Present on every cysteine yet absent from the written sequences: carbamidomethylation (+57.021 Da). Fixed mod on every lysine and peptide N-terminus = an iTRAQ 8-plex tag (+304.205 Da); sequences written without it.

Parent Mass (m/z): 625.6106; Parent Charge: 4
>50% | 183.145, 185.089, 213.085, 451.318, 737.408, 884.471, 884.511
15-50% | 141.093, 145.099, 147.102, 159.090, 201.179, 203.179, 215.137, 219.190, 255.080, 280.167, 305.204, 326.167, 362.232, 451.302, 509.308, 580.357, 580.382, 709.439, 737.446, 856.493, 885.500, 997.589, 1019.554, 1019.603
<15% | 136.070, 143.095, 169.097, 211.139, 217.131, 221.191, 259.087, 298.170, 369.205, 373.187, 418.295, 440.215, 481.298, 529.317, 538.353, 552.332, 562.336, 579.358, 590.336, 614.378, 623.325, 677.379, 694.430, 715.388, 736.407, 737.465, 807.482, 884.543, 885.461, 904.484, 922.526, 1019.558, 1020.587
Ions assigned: y1 at 451.318; y2 at 580.357; y4 at 807.482; y5 at 922.526; y6 at 1019.558; b1 at 362.232; b2 at 509.308; b4 at 737.408; b5 at 884.471; y2-H2O at 562.336; y3-NH3 at 677.379; y5-H2O at 904.484; a2 at 481.298; internal IPD at 326.167; internal PDLN at 440.215
Peptide call: GFDLFITTAPIPDLNEK
Confidence: 99%
Mods: only the fixed ones
Elemental formula: C102[13C]14H183N25[15N]2O33
Calculated monoisotopic mass: 2498.3882 Da
Cleavages seen: 9 of 16
Neutral mass: 2498.413 Da

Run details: Species of origin: Arachis hypogaea. Sample conditions: run type: fraction series; material: shell; extract: high-pH reversed-phase peptide fraction; itraq channels: mixed treatment conditions. The peptides come from proteins digested with trypsin. These spectra were measured on TripleTOF 5600.